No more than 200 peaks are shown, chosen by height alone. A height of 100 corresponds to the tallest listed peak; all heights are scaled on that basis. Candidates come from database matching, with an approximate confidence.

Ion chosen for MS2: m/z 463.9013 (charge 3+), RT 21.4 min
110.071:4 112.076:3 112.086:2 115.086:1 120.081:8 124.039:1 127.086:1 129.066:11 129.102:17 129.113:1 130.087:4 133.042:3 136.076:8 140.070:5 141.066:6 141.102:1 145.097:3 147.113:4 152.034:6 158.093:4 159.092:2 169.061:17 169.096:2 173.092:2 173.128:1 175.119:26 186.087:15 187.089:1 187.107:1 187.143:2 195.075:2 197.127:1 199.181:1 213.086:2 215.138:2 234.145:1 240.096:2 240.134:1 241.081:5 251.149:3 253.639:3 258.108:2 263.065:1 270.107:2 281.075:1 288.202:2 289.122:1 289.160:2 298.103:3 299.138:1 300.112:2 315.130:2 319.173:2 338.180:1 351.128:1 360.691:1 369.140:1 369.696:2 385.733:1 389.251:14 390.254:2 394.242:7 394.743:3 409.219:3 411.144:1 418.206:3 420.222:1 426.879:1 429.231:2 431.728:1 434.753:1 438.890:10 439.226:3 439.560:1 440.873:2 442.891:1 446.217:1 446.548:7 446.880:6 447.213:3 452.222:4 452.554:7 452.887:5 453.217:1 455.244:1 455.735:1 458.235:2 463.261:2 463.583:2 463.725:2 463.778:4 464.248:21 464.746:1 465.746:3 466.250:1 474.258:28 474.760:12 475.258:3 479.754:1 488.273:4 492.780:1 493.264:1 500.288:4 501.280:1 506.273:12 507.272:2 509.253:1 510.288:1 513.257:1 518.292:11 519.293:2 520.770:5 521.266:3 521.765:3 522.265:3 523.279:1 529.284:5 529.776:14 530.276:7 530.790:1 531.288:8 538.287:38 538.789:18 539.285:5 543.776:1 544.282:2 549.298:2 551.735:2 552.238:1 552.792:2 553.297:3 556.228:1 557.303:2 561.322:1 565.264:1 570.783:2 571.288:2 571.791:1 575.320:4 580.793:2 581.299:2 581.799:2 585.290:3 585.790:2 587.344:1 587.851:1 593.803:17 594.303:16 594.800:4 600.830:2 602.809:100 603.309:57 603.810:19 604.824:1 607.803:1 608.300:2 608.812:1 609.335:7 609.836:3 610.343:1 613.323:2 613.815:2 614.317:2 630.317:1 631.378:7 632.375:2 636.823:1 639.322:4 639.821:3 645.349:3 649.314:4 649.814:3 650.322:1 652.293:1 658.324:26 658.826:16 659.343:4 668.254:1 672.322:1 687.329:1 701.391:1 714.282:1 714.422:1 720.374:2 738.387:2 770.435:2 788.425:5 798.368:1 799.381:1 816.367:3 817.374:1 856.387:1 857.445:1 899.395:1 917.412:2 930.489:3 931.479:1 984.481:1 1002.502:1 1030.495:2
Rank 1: GQEQC(cam)RLETIR
Probability: 99%
Calculated mass: 1388.6830 Da
Bond coverage: 9 of 10
Neutral mass: 1388.682 Da
Order not shown by the fragments: G1-Q2
Fragment ions: imm. R-17 at 112.086, imm. R at 129.113, imm. C(cam) at 133.042, a2 at 158.093, b2-17 at 169.061, y1 at 175.119, b2 at 186.087, b2 isotope at 187.089, int TI-28 at 187.143, int TI-18 at 197.127, int TI at 215.138, int QE-18 at 240.096, int QE at 258.108, y2 at 288.202, b3-17 at 298.103, b3 at 315.130, y6-17^2+ at 385.733, y3 at 389.251, y3 isotope at 390.254, y6^2+ at 394.242, y6^2+ isotope at 394.743, y7-17^2+ at 465.746, y7-17^2+ isotope at 466.250, y7^2+ at 474.258, y7^2+ isotope at 474.760, y7^2+ 2nd isotope at 475.258, y4-18 at 500.288, y4 at 518.292, y4 isotope at 519.293, y8-18^2+ at 529.284, y8-17^2+ at 529.776, y8-17^2+ isotope at 530.276, y8^2+ at 538.287, y8^2+ isotope at 538.789, y8^2+ 2nd isotope at 539.285, y9-18^2+ at 593.803, y9-18^2+ isotope at 594.303, y9-18^2+ 2nd isotope at 594.800, y9^2+ at 602.809, y9^2+ isotope at 603.309, y9^2+ 2nd isotope at 603.810, y5 at 631.378, y10-17^2+ at 658.324, y10-17^2+ isotope at 658.826, y7-17 at 930.489

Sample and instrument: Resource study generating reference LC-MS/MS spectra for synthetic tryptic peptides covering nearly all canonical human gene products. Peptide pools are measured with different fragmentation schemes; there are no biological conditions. Conditions of this sample: run type: standard. Fragmentation was done with HCD. The sample consists of synthetic peptides.